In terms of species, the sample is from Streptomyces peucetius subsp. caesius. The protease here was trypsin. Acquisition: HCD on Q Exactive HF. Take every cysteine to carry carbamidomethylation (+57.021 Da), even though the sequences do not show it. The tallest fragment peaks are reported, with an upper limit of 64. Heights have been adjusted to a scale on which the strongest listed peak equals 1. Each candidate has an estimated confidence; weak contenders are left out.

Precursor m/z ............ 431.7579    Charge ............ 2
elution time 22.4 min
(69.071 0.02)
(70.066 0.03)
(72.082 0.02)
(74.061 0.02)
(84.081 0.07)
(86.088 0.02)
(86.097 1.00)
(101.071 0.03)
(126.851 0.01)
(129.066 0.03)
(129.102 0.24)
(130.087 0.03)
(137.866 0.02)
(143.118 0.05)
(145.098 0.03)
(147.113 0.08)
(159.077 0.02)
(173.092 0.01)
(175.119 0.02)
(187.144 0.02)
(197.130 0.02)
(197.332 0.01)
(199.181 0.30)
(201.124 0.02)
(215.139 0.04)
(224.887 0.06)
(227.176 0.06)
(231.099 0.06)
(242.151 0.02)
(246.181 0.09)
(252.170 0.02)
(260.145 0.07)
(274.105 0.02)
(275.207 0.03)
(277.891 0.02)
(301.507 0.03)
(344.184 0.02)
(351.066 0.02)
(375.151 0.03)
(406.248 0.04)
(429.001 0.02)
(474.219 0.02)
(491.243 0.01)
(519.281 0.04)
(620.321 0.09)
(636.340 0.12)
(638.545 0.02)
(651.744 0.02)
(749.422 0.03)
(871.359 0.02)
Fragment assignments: 147.113 = y1 +K; 275.207 = y2 +K; 406.248 = y3 +M; 636.340 = y5 +TE; 749.422 = y6 +L; 227.176 = b2 +LL; 129.102 = y1-H2O; 130.087 = y1-NH3; 199.181 = a2; 187.144 = int. LT-CO; 197.130 = int. LT-H2O; 215.139 = int. LT; 231.099 = int. TE; 260.145 = int. MK; 344.184 = int. LTE; 74.061 = immonium T; 84.081 = immonium K-NH3; 86.097 = immonium L/I
Suggested sequence: LLTEMKK [0.98]
Mods: none | Chemical formula: C38H71N9O11S | Theoretical neutral mass: 861.4994 Da | Measured neutral mass: 861.501 Da